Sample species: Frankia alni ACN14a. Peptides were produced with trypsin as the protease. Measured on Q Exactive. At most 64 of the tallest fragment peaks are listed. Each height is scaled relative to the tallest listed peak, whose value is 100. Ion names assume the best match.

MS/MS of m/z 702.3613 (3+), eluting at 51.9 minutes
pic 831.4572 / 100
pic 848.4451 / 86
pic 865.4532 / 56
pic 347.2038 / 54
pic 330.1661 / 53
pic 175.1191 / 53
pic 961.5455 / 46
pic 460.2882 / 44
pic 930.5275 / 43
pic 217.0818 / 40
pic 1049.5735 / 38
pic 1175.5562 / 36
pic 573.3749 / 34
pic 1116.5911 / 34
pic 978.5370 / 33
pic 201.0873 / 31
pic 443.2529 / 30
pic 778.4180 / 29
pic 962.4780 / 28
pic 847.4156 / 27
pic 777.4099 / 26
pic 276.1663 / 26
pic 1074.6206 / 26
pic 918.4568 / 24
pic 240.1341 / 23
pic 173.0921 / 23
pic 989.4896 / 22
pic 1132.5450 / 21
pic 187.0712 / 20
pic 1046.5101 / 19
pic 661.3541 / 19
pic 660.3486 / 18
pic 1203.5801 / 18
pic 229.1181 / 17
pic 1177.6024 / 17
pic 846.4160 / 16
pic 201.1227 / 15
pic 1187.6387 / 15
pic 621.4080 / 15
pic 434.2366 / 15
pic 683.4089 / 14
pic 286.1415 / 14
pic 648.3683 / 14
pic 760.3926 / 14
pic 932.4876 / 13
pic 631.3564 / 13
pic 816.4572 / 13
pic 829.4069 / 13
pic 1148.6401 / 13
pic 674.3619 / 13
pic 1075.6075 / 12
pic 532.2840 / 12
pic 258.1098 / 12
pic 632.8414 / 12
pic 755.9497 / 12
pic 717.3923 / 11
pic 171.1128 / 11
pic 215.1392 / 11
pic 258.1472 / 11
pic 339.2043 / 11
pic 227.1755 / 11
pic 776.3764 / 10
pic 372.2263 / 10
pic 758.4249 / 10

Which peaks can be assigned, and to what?
y1 at 175.1191 | y2 at 276.1663 | y3 at 347.2038 | y4 at 460.2882 | y5 at 573.3749 | y7 at 831.4572 | y8 at 930.5275 | y10 at 1116.5911 | y11 at 1187.6387 | b4 at 372.2263 | b9 at 847.4156 | b10 at 918.4568 | b11 at 989.4896 | b12 at 1046.5101 | b13 at 1175.5562 | b9-H2O at 829.4069 | int AGE at 258.1098 | int GEV at 286.1415

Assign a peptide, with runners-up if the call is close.
KSGVATESSAAGEVEELLATR
Probability correct: 99%

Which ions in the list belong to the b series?
b4, b9, b10, b11, b12 and b13.

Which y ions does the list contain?
y1, y2, y3, y4, y5, y7, y8, y10 and y11.

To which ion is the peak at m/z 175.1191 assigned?
The peak at m/z 175.1191 is y1: the last residue (R), charge 1+.

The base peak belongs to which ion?
m/z 831.4572 represents y7, namely the last 7 residues (EELLATR), charge 1+.